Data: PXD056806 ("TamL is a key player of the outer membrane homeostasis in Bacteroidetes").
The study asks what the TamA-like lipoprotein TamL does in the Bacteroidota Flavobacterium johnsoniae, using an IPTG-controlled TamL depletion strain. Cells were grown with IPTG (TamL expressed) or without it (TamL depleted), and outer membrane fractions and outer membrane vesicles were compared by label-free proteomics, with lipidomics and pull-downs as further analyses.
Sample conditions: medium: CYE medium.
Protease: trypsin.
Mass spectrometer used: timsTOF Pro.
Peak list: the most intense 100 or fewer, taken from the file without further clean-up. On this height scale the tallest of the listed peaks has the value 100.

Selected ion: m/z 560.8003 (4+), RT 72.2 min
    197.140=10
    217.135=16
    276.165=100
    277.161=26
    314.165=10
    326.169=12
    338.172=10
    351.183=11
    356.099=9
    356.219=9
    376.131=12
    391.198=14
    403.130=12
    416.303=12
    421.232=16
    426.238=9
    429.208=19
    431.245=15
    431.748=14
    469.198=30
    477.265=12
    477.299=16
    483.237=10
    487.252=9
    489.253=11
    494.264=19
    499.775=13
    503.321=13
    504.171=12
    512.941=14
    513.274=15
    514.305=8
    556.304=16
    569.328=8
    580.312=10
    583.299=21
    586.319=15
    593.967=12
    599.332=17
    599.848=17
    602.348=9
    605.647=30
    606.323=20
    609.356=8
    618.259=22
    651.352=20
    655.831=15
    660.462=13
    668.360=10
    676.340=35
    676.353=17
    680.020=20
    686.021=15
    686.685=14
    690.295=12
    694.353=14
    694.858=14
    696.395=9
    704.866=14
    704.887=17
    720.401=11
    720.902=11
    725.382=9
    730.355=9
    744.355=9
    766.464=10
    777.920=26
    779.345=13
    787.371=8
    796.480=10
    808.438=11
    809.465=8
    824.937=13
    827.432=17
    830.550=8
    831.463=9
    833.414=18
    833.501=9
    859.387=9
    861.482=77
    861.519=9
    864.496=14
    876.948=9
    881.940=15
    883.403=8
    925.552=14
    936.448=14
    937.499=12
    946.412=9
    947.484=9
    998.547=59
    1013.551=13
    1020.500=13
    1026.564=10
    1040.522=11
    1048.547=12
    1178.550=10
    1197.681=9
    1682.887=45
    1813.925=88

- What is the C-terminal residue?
  Arginine (R)

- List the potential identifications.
  * ALEIMQDEIAKHPLFIDTR: 0.99

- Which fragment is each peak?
  276.17  y2
356.22  int. LEI
391.20  y3
431.25  y7++
431.75  y7++ isotope
487.25  y4-NH3
499.78  y8++
556.30  precursor-H2O++++
599.33  y10++
651.35  y5
686.02  y17+++
720.40  y12++
720.90  y12++ isotope
730.36  b13-NH3++
777.92  y13++
861.48  y7
998.55  y8
1197.68  y10
1682.89  y14
1813.93  y15

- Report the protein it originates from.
  Mechanosensitive ion channel (SAMN05444388_10437, A0A1M5M3Q8), residues 189 to 207.